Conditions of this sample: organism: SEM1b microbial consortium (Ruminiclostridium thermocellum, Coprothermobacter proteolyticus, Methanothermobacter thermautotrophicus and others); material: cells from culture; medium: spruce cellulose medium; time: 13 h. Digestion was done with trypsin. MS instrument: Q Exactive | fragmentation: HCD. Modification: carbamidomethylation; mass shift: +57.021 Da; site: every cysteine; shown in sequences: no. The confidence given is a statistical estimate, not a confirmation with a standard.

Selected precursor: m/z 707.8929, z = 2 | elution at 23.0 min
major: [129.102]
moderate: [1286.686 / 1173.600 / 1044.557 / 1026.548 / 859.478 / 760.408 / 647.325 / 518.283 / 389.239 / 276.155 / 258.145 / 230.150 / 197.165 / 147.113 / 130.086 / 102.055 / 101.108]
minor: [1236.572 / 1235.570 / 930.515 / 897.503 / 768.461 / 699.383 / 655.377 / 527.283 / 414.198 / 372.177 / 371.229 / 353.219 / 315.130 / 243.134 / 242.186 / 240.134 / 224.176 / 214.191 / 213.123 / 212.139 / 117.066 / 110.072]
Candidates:
#1 KIENAVIEELEK, probability 99%
Modified residues: none | Formula: C62H107N15O22 | Monoisotopic mass: 1413.7715 Da | Explained intensity: 83% | Cleavages seen: 11 of 11 | Protein's organism: Acetivibrio thermocellus | Residues whose order the peaks leave open: none
Fragment matches: 101.108 a1+, 102.055 Imm-E, 129.102 y1-H2O+, 130.086 y1-NH3+, 147.113 y1+, 214.191 a2+, 224.176 b2-H2O+, 242.186 b2+, 243.134 internal IE, 258.145 y2-H2O+, 276.155 y2+, 315.130 internal ENA, 353.219 b3-H2O+, 371.229 b3+, 372.177 internal IEE, 389.239 y3+, 414.198 internal ENAV, 518.283 y4+, 647.325 y5+, 655.377 b6+, 699.383 p-NH3++, 760.408 y6+, 768.461 b7+, 859.478 y7+, 897.503 b8+, 930.515 y8+, 1026.548 b9+, 1044.557 y9+, 1173.600 y10+, 1286.686 y11+